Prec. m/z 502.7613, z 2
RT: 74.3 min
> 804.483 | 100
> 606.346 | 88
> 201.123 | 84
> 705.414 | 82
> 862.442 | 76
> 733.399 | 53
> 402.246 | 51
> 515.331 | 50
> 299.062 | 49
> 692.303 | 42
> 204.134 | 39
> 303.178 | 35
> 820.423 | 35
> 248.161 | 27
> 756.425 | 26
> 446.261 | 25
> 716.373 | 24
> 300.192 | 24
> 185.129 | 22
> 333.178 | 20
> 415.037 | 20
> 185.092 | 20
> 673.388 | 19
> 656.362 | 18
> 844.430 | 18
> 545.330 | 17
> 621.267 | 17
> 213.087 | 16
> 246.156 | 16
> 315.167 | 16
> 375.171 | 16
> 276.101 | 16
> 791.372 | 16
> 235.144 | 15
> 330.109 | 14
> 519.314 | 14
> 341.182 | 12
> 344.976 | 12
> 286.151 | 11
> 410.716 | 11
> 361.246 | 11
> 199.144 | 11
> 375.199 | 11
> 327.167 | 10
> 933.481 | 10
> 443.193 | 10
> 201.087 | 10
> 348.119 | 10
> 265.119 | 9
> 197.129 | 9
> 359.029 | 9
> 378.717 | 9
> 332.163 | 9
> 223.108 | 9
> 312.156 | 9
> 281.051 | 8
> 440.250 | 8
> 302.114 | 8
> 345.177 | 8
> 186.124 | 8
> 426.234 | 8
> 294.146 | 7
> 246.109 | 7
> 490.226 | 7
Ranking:
1. AAEW[Dioxidation]LVQR | 90%
Mods: dioxidation on W4
Theoretical neutral mass: 1003.5087 Da
Precursor mass error: -0.6 ppm
Backbone bonds with an ion: 6 of 7
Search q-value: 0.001
Protein: 4-hydroxy-tetrahydrodipicolinate reductase (dapB, Q8KBD8)
Organism: Chlorobaculum tepidum
Observed mass: 1003.508 Da
Stretches of unproven order: Q7-R8
Fragment assignments: 862.442 y6; 733.399 y5; 402.246 y3; 515.331 y4; 303.178 y2; 716.373 y5-NH3; 844.430 y6-H2O; 286.151 y2-NH3; 933.481 y7

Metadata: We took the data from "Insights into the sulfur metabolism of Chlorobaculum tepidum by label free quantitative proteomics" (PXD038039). The specimen is from Chlorobaculum tepidum TLS. Sample details: material: whole cell lysate; time: 20 hours post incubation. Proteins were cut into peptides with trypsin. Fragmented by HCD.